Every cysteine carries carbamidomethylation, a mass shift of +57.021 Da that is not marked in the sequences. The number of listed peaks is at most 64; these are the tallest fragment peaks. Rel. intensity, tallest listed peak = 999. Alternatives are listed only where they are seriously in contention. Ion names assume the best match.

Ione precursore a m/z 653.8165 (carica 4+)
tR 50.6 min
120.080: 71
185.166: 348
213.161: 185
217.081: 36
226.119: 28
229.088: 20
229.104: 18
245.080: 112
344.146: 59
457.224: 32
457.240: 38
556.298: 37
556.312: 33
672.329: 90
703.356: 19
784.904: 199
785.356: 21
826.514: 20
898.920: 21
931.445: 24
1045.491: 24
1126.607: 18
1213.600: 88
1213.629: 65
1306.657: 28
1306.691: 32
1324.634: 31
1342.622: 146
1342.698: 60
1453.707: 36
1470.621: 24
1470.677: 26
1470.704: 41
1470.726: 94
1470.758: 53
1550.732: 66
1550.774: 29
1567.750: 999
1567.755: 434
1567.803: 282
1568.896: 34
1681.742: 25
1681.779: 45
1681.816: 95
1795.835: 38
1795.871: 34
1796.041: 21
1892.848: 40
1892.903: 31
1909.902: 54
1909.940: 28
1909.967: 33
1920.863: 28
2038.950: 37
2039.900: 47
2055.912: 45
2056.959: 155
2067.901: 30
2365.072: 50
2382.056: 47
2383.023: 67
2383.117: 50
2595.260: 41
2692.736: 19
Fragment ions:
| m/z | ion |
|---|---|
| 1213.600 | y10+ |
| 1470.704 | y12+ +QE |
| 1567.755 | y13+ +P |
| 1681.816 | y14+ +N |
| 1795.835 | y15+ +N |
| 1909.902 | y16+ +N |
| 2056.959 | y17+ +F |
| 213.161 | b2+ +LV |
| 457.224 | b4+ +DE |
| 556.298 | b5+ +V |
| 703.356 | b6+ +F |
| 931.445 | b8+ +NN |
| 1045.491 | b9+ +N |
| 2039.900 | b18+ |
| 1324.634 | y11-H2O+ |
| 1453.707 | y12-NH3+ |
| 1550.732 | y13-NH3+ |
| 1892.848 | y16-NH3+ |
| 2038.950 | y17-H2O+ |
| 2382.056 | y20-H2O+ |
| 2383.023 | y20-NH3+ |
| 185.166 | a2+ |
| 344.146 | int. VDE |
| 120.080 | F immonium |
Call: LVDEVFNNNPQESYFVSGQNRR
Confidence in the match: 0.90
PTMs: none
Formula: C113H170N34O38
Calculated mass: 2611.2415 Da
Precursor mass error: -1.8 ppm
Measured neutral mass: 2611.237 Da
Stretches of unproven order: L1-V2, D3-E4, Q11-E12, S13-G18, Q19-R22

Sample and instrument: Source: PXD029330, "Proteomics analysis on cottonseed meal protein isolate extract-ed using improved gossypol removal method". The origin of the sample is Gossypium hirsutum. Sample details: material: cottonseed meal protein isolate; treatment: gossypol removal (phosphoric acid in ethanol). The digestion used trypsin. The measurements were made on TripleTOF 6600.